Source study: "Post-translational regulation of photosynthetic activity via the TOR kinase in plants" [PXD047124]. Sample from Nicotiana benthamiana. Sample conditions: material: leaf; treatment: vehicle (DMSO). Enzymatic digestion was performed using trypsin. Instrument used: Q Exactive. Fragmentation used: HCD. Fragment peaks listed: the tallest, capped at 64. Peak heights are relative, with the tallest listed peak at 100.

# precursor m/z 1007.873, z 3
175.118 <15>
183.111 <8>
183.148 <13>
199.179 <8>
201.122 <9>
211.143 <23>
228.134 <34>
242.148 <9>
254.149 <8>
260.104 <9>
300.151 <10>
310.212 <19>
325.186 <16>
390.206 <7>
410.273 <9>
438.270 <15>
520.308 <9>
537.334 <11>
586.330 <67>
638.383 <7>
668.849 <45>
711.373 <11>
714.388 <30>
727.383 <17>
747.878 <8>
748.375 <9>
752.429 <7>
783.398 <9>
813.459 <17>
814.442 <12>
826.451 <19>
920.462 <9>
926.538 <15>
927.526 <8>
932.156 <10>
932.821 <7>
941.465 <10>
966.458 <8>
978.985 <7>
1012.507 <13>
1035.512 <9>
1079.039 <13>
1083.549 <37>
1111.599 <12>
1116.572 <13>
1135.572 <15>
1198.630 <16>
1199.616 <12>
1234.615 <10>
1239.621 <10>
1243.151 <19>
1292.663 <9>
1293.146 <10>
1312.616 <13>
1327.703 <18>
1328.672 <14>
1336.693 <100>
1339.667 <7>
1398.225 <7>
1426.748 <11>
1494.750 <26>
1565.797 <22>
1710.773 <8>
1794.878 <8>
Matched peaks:
y1 +R 175.118
y3 +NT 390.206
y6 +SHI 727.383
y7 +V 826.451
y8 +D 941.465
y9 +A 1012.507
y10 +A 1083.549
y12 +GV 1239.621
y13 +P 1336.693
y13 2+ 668.849
y15 +GT 1494.750
y15 2+ 747.878
y16 +A 1565.797
y16 2+ 783.398
y19 2+ +YDI 978.985
y21 2+ +SL 1079.039
y22 2+ +L 1135.572
y23 2+ +Q 1199.616
y24 2+ +S 1243.151
y25 2+ +V 1292.663
y27 3+ +PL 932.156
b2 +LN 228.134
b3 +P 325.186
b4 +L 438.270
b5 +V 537.334
b7 +SQ 752.429
y24-NH3 2+ 1234.615
b5-NH3 520.308
a4 410.273
internal-LS-H2O 183.111
internal-PL-CO 183.148
internal-LS 201.122
internal-PL 211.143
internal-QL 242.148
internal-PGV 254.149
internal-DIA 300.151
internal-PLV 310.212
internal-PLVSQL 638.383
y15 2+ isotope 748.375
Shortlist:
#1 LNPLVSQLSLYDIAGTPGVAADVSHINTR | very strong
Modifications: none | Molecular formula: C133H217N37O43 | Calculated monoisotopic mass: 3020.5931 Da | Matched intensity: 65% | Bond coverage: 19 of 28 | Precursor neutral mass: 3020.597 Da | Order not fixed by the main ion series: L1-N2, S9-L10, Y11-I13, G15-T16, G18-V19, S24-I26, N27-T28